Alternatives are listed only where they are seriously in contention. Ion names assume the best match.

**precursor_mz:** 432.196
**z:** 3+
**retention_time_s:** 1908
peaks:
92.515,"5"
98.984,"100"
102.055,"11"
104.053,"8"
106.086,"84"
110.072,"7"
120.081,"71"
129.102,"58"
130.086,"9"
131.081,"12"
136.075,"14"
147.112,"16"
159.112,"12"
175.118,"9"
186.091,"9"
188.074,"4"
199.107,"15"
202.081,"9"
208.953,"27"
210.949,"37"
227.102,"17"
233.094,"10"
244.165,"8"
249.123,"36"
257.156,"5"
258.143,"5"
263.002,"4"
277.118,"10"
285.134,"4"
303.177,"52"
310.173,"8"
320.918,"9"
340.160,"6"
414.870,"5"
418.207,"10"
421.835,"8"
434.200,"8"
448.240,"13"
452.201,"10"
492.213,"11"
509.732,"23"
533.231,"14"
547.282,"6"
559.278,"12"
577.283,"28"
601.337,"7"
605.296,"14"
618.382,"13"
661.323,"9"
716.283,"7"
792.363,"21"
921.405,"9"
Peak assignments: y1 +R = 175.118 | y2 +Q = 303.177 | y3 +D = 418.207 | y4 +D = 533.231 | y5 +K = 661.323 | y6 +M = 792.363 | y7 +E = 921.405 | y8^2 +P = 509.732 | y8^3 = 340.160 | b2 +FE = 277.118 | y7-H2O^2 = 452.201 | a2 = 249.123 | immonium E = 102.055 | immonium M = 104.053 | immonium F = 120.081
Possible identities:
1) FEPEMKDDQR [0.99]
Formula: C54H83N15O20S
Theoretical neutral mass: 1293.5660 Da
Bonds covered: 8 of 9
Protein's organism: Bacillus atrophaeus
Residues whose order the peaks leave open: F1-E2

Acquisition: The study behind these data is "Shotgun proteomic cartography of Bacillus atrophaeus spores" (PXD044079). Sample origin: Bacillus atrophaeus ATCC 9372. The sample: strain: ATCC 9372; material: spores; extract: SDS-PAGE single band, trypsin digest. Enzyme: trypsin. The measurements were made on Q Exactive HF.